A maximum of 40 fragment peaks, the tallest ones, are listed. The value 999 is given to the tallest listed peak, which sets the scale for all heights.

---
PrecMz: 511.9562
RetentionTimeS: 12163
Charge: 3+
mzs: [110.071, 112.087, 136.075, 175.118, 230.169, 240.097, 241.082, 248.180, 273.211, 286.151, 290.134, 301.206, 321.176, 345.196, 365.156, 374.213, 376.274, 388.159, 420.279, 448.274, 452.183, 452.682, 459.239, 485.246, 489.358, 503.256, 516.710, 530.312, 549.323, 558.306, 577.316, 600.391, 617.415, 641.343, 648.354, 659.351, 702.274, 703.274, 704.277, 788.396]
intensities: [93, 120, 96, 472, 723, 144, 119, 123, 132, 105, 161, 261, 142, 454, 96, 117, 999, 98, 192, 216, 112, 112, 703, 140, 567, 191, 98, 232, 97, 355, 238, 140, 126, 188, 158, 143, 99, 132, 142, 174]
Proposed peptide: [TMT6plex]-DNVTEEQLK[TMT6plex] [confident]
Mods: a TMT 6/10/11-plex tag on the N-terminus and a TMT 6/10/11-plex tag on K9
Chemical formula: C60[13C]8H114N14[15N]2O23
Calculated mass: 1532.8452 Da
Precursor mass error: +1.0 ppm
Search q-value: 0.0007
Stretches of unproven order: none
Fragment annotation: 376.274 -> y(1) | 230.169 -> intact tag | 459.239 -> b(2) | 489.358 -> y(2) | 345.196 -> b(1) | 558.306 -> b(3) | 530.312 -> a(3) | 641.343 -> b(4)-H2O | 788.396 -> b(5) | 659.351 -> b(4) | 600.391 -> y(3)-NH3 | 617.415 -> y(3)

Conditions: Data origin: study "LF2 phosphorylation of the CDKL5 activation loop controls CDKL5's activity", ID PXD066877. Sample origin: Chlamydomonas reinhardtii. Sample conditions: method: TMT 6-plex, Q Exactive Plus. The peptides result from digestion with trypsin. Fragmented by HCD.